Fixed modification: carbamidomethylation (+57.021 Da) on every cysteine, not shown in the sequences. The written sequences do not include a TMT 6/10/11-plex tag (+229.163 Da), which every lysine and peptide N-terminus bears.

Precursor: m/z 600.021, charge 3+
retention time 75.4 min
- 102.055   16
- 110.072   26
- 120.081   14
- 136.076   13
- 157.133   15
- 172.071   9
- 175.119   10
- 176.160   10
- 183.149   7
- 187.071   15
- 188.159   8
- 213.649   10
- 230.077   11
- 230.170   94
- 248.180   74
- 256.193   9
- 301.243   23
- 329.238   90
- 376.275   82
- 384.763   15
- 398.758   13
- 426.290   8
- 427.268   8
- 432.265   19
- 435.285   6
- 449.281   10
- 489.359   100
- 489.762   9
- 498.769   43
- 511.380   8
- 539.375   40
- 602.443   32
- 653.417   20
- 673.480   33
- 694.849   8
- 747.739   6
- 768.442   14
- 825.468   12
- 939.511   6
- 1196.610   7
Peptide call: VPINDGNGEAILK
Reliability: secure
Mods: only the fixed ones
Formula: C74[13C]8H138N18[15N]2O24
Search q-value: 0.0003
Source protein: Complement C3 (C3, Q2UVX4)
Protein positions: 290-302
Organism: Bos taurus
Measured neutral mass: 1797.041 Da
Residues the ladder does not order: G8-E9
Peak assignments:
- 102.055   16 "imm(E)"
- 110.072   26 "none"
- 120.081   14 "none"
- 136.076   13 "none"
- 157.133   15 "none"
- 172.071   9 "internal-GN"
- 175.119   10 "none"
- 176.160   10 "none"
- 183.149   7 "none"
- 187.071   15 "internal-GE"
- 188.159   8 "none"
- 213.649   10 "none"
- 230.077   11 "internal-ND"
- 230.170   94 "cleaved tag"
- 248.180   74 "none"
- 256.193   9 "none"
- 301.243   23 "a1"
- 329.238   90 "b1"
- 376.275   82 "y1"
- 384.763   15 "none"
- 398.758   13 "none"
- 426.290   8 "b2"
- 427.268   8 "none"
- 432.265   19 "none"
- 435.285   6 "none"
- 449.281   10 "none"
- 489.359   100 "y2"
- 489.762   9 "none"
- 498.769   43 "none"
- 511.380   8 "a3"
- 539.375   40 "b3"
- 602.443   32 "y3"
- 653.417   20 "b4"
- 673.480   33 "y4"
- 694.849   8 "none"
- 747.739   6 "none"
- 768.442   14 "b5"
- 825.468   12 "b6"
- 939.511   6 "b7"
- 1196.610   7 "b10"

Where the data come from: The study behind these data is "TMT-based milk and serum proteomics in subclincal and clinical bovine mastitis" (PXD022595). Species sampled: Bos taurus. Naturally occurring bovine mastitis was studied by quantifying milk and serum proteome changes in healthy cows, cows with subclinical mastitis and cows with clinical mastitis. Samples from individual cows were TMT sixplex labelled together with a pooled internal standard and analysed by shotgun LC-MS/MS; these runs are the serum sets. Proteins were digested with trypsin. The data come from Q Exactive.